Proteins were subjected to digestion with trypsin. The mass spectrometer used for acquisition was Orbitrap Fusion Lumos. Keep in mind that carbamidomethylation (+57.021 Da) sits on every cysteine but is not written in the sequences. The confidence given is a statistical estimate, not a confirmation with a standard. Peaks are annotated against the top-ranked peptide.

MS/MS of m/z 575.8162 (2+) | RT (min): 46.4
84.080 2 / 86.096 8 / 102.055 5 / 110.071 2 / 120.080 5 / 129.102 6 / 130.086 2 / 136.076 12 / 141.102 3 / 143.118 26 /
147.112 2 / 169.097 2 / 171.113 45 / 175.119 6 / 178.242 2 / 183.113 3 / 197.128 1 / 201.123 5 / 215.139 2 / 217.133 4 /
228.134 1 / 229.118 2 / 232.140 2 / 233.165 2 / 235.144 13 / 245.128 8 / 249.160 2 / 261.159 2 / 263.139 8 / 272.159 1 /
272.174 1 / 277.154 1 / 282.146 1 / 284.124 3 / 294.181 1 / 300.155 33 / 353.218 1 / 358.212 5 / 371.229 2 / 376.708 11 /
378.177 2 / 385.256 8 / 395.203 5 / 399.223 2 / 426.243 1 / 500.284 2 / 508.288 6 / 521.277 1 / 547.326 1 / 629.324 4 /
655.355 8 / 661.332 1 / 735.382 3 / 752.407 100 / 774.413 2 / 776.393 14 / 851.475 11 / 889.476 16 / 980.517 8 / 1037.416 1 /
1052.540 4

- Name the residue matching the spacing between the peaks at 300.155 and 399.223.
  With a residue mass of 99.068, valine (V) matches the gap of 99.068.

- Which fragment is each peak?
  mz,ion
175.12,y1+ +R
232.14,y2+ +G
395.20,y3+ +Y
508.29,y4+ +I
655.36,y5+ +F
752.41,y6+ +P
376.71,y6++
851.48,y7+ +V
426.24,y7++
980.52,y8+ +E
171.11,b2+ +GL
300.16,b3+ +E
399.22,b4+ +V
378.18,y3-NH3+
735.38,y6-NH3+
282.15,b3-H2O+
143.12,a2+
272.16,a3+
371.23,a4+
197.13,int(VP)
201.12,int(EV-CO)
217.13,int(PF-CO)
229.12,int(EV)
233.17,int(FI-CO)
245.13,int(PF)
249.16,int(IY-CO)
261.16,int(FI)
277.15,int(IY)
358.21,int(PFI)
521.28,int(PFIY)
86.10,L/I immonium
102.06,E immonium
120.08,F immonium
136.08,Y immonium

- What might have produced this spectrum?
  GLEVPFIYGR
Match confidence: very high, 99%

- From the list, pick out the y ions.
  y1, y2, y3, y4, y5, y6, y7 and y8.

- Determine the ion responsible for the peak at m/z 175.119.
  m/z 175.119 = y1+; the last residue (R), charge 1+.